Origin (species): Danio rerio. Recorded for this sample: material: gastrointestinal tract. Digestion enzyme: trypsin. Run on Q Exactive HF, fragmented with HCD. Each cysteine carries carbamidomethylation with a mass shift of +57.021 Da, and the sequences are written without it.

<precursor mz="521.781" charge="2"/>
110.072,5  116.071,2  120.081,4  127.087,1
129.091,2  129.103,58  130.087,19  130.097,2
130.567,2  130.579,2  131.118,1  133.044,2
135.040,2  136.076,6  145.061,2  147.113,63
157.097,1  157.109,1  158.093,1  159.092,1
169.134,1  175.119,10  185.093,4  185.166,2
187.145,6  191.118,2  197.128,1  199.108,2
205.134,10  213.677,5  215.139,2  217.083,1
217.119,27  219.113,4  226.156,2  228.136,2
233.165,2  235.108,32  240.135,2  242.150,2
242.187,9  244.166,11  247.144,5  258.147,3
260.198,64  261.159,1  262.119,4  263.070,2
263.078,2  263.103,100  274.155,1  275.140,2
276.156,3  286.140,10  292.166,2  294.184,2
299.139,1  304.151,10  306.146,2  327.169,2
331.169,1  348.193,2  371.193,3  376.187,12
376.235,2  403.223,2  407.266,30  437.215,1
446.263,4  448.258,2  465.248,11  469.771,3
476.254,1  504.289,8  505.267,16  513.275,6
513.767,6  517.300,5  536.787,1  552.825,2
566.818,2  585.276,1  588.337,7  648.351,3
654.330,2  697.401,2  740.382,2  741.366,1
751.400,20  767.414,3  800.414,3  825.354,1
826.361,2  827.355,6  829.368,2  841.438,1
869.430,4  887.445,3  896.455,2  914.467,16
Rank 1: KYYAAGLEK (confident, 99%)
Modifications: none | Chemical formula: C49H75N11O14 | Calculated mass: 1041.5495 Da | Share of listed intensity explained: 31% | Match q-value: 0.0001 | Protein's organism: Danio rerio | Neutral mass: 1041.547 Da
Peak annotations: 129.103 -> y1-H2O | 130.087 -> y1-NH3 | 136.076 -> imm. Y | 147.113 -> y1 | 242.150 -> internal AGL | 258.147 -> y2-H2O | 274.155 -> b2-H2O | 275.140 -> b2-NH3 | 276.156 -> y2 | 292.166 -> b2 | 306.146 -> internal YAA | 371.193 -> internal AGLE | 437.215 -> b3-H2O | 446.263 -> y4 | 513.275 -> precursor-NH3(2+) | 517.300 -> y5 | 588.337 -> y6 | 654.330 -> b6 | 751.400 -> y7 | 767.414 -> b7 | 896.455 -> b8 | 914.467 -> y8